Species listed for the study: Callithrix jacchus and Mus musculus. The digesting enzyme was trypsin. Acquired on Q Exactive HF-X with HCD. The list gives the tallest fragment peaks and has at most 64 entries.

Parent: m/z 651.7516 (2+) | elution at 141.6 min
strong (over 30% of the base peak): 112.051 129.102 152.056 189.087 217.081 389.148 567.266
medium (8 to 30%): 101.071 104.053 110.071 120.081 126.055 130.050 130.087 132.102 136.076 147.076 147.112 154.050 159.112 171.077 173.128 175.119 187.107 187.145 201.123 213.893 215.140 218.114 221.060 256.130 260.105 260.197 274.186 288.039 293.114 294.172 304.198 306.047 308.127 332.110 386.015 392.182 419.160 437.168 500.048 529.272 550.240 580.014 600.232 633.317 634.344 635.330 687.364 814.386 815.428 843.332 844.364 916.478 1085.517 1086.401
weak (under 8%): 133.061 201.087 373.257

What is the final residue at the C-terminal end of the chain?
Lysine [K].

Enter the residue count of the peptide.
Its length is 10 residues.

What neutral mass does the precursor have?
1301.489 Da, obtained as 2 × (m/z − 1.00728).

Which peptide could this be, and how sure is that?
SEDQGWYEC(cm)K, probability 0.99

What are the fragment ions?
101.071: imm. Q
129.102: y1-H2O+
130.087: y1-NH3+
136.076: imm. Y
147.112: y1+
189.087: a2+
217.081: b2+
308.127: y2+
332.110: b3+
419.160: y3-H2O+
437.168: y3+
600.232: y4+
843.332: y6+

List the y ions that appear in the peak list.
y1, y2, y3, y4 and y6.